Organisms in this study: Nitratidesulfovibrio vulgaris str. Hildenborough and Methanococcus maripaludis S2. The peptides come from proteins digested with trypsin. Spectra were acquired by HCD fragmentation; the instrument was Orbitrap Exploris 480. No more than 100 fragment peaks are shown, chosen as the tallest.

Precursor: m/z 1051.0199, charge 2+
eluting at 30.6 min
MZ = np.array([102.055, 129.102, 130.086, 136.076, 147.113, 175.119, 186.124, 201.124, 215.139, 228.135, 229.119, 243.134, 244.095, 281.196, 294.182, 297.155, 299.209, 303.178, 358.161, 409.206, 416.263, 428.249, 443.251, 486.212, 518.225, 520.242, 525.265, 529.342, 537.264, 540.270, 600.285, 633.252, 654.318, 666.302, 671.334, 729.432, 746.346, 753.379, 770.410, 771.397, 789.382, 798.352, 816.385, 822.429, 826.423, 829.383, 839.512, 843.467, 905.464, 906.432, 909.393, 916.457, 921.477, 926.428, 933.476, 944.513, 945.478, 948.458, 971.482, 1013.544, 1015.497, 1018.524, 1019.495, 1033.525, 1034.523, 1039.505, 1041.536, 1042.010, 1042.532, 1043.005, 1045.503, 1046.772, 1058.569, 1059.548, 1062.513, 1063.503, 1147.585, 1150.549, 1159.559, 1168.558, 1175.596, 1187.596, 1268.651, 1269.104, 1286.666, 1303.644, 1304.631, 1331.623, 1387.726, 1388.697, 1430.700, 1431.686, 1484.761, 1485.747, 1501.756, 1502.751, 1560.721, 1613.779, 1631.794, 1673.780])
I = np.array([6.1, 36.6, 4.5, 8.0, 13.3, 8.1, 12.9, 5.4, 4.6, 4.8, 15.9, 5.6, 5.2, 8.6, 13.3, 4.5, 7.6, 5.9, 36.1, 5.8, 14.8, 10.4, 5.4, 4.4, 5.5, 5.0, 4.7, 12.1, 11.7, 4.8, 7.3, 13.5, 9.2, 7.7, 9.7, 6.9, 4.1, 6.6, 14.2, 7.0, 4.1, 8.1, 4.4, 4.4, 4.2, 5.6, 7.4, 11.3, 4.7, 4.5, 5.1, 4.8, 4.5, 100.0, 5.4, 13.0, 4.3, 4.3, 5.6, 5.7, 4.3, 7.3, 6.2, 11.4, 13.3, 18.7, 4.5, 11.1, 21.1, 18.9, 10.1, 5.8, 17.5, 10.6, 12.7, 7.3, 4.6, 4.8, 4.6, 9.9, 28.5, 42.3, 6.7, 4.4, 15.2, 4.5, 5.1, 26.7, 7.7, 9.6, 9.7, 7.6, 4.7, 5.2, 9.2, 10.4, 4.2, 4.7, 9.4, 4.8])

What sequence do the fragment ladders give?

The precursor's neutral mass is 2100.025 Da, given m/z 1051.0199 and charge 2+.

y ladder (C-terminus first), start = water + proton (19.018):
y1 147.113: +128.095 = K
y2 294.182: +147.069 = F
y3 409.206: +115.024 = D
y4 537.264: +128.058 = Q
y5 666.302: +129.038 = E
y6 829.383: +163.081 = Y
y7 926.428: +97.045 = P
y8 1039.505: +113.077 = L/I
y9 1168.558: +129.053 = E
y10 1331.623: +163.065 = Y
y11 1430.700: +99.077 = V
y13 1673.780: +243.080 = perhaps D + Q, or E + N (order unknown)
Delta (MH+ - last y): 427.25 = a stretch that the mass alone does not identify

b series, N-terminal residue first, counted from a proton (1.007):
b2 186.124: +185.117 = perhaps G + K (order unknown)
b3 299.209: +113.085 = L/I
b4 428.249: +129.040 = E
b6 671.334: +243.085 = perhaps D + Q, or E + N, or G + W (order unknown)
b7 770.410: +99.076 = V
b8 933.476: +163.066 = Y
b9 1062.513: +129.037 = E
b10 1175.596: +113.083 = L/I

That gives <gap 185.117>LE<gap 243.085>VYELPYEQDFK; these steps do not settle the rest. I and L are not distinguished.

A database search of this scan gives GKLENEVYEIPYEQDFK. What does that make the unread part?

185.117 Da is GK, whose residues add up to 185.116.
243.085 Da is NE, whose residues add up to 243.086.
Its calculated mass is 2100.005 Da, and the precursor gives 2100.025.

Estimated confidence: 0.99
Ion assignments:
y1	147.113
y2	294.182
y3	409.206
y4	537.264
y5	666.302
y6	829.383
y7	926.428
y8	1039.505
y9	1168.558
y10	1331.623
y11	1430.700
y13	1673.780
b2	186.124
b3	299.209
b4	428.249
b6	671.334
b7	770.410
b8	933.476
b9	1062.513
b10	1175.596
y1-H2O	129.102
y1-NH3	130.086
y4-NH3	520.242
y7-NH3	909.393
y9-H2O	1150.549
b3-H2O	281.196
b5-NH3	525.265
b6-NH3	654.318
b7-NH3	753.379
b8-NH3	916.457
b9-NH3	1045.503
a9	1034.523
p-H2O++	1042.010
internal EV-CO	201.124
internal LE-CO	215.139
internal EV	229.119
internal LE	243.134
internal EN	244.095
internal PYEQ	518.225
internal PYEQD	633.252
E immonium	102.055
Y immonium	136.076